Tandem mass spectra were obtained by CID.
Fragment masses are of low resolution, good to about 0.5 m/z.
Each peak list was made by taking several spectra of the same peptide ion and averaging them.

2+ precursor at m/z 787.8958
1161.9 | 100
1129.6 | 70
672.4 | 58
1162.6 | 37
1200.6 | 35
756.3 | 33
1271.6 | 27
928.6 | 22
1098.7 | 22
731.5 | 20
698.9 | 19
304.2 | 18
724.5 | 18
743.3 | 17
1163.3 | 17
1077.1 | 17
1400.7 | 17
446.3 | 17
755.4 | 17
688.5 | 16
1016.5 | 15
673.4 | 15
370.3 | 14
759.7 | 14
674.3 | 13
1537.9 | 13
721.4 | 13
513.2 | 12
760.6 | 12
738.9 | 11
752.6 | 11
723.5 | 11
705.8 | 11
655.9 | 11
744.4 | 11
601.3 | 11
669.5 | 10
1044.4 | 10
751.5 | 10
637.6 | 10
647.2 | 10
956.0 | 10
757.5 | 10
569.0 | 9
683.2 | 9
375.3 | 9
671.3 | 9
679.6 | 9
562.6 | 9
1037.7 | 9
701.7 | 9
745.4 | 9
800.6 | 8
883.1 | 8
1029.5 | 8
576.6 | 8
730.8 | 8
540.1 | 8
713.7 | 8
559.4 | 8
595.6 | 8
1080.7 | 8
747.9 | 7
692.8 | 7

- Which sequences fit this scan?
  (+42.01)-M(+15.99)ESAGIQQLLAAER, 0.99

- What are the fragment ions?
  y2 304.2, y3 375.3, y4 446.3, y5 559.4, y11-H2O²⁺ 576.6, b6 647.2, y6 672.4, y6+i 673.4, y7 800.6, y8 928.6, b9 1016.5, y10-H2O 1080.7, y10 1098.7, b10 1129.6, b11 1200.6, b12 1271.6, b13 1400.7

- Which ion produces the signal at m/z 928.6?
  Ion: y8. m/z: 928.6. Corresponds to the last 8 residues (QQLLAAER), charge 1+.